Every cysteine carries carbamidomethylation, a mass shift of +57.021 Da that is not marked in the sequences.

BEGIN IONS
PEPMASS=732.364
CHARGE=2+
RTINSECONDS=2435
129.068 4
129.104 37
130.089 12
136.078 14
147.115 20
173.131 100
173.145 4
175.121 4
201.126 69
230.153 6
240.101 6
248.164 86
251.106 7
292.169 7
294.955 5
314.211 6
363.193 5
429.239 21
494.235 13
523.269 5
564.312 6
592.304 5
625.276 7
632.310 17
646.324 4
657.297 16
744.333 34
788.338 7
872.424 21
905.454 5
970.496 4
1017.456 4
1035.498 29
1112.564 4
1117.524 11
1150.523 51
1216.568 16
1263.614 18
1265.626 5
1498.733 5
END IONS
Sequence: SLIDYKSYMDTK
Match confidence: 99%
Alternative assignments: n/a
Molecular formula: C65H102N14O22S; Monoisotopic mass: 1462.7014 Da; Matched intensity: 89%; Protein: Endosomal transmembrane epsin interactor 1 (ENTREP1, Q15884); Location: 324-335; Organism: Homo sapiens; Measured neutral mass: 1462.713 Da; Residues whose order the peaks leave open: S1-L2
Assignments:
* 129.104 = y1-H2O
* 130.089 = y1-NH3
* 136.078 = Imm-Y
* 147.115 = y1
* 173.131 = a2
* 201.126 = b2
* 230.153 = y2-H2O
* 248.164 = y2
* 251.106 = int SY
* 292.169 = int YK
* 314.211 = b3
* 363.193 = y3
* 429.239 = b4
* 494.235 = y4
* 564.312 = a5
* 592.304 = b5
* 632.310 = y10++
* 657.297 = y5
* 744.333 = y6
* 872.424 = y7
* 970.496 = b8
* 1035.498 = y8
* 1150.523 = y9
* 1216.568 = b10
* 1263.614 = y10

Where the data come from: The origin of the sample is Homo sapiens. Peptides were produced with trypsin as the protease. MS/MS fragmentation: HCD.